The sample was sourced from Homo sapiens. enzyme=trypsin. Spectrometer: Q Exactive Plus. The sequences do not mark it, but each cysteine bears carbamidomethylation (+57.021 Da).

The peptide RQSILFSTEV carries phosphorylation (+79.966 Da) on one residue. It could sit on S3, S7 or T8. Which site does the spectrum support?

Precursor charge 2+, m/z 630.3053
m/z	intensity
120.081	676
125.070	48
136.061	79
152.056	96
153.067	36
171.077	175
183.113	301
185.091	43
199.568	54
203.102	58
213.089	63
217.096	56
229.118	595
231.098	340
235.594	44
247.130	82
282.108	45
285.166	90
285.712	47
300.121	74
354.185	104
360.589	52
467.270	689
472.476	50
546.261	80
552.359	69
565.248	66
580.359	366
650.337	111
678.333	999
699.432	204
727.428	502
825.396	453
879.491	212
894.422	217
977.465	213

A modification at S3 accounts for b_4 at 565.248, b_5 at 678.333 and b_6 at 825.396, whereas one at S7 does not. Putting the modification on S3 matches b_4 at 565.248, b_5 at 678.333 and b_6 at 825.396; putting it on T8 does not. S3 carries the modification: RQS[Phospho]ILFSTEV.

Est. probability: 0.99
Peak assignments:
678.333,b_5
467.270,b_4-H3PO4
120.081,immonium F
229.118,y_2-H2O
727.428,b_6-H3PO4
825.396,b_6
580.359,b_5-H3PO4
231.098,int. TE
894.422,b_7-H2O
650.337,a_5
354.185,b_3-H3PO4
285.166,b_2
247.130,y_2
565.248,b_4
203.102,int. TE-CO